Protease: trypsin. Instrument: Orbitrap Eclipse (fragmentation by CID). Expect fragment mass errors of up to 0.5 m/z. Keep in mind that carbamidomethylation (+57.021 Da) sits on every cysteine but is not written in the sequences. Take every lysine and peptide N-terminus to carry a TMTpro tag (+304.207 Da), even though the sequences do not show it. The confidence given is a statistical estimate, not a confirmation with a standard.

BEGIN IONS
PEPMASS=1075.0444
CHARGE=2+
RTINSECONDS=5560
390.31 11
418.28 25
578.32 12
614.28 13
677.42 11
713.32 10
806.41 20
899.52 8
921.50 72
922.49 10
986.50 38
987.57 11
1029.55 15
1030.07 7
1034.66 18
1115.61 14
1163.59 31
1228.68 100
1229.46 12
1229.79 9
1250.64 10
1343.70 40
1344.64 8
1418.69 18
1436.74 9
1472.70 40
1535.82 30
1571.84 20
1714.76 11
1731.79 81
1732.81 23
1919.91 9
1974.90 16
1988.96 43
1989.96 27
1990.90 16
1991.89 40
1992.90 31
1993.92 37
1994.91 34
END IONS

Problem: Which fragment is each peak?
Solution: y10 at 1228.68, y14 at 1731.79, b5 at 921.50, y11 at 1343.70, y12 at 1472.70, y8 at 986.50, b7 at 1163.59, b11 at 1535.82, b1 at 418.28, y14 iso1 at 1732.81, y13 at 1571.84, b4 at 806.41, b10-18 at 1418.69, b6 at 1034.66, b14 at 1974.90, y9 at 1115.61, y4 at 614.28, b2 at 578.32, a1 at 390.31, b3 at 677.42, y14-17 at 1714.76, y8 iso1 at 987.57, b8 at 1250.64, y5 at 713.32, b5 iso1 at 922.49, b10 at 1436.74, y11 iso1 at 1344.64, y7 at 899.52

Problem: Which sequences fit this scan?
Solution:
* ICVEDLESSVVFYER (0.99)

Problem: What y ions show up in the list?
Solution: y4, y5, y7, y8, y9, y10, y11, y12, y13 and y14.

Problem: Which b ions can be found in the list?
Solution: b1, b2, b3, b4, b5, b6, b7, b8, b10, b11 and b14.

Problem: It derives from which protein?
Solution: Lactoylglutathione lyase-related lyase (KY5_6837c, A0A291QK87), residues 10 to 24.

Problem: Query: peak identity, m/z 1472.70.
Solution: The ion observed at m/z 1472.70 is y12. It represents the last 12 residues (EDLESSVVFYER), charge 1+.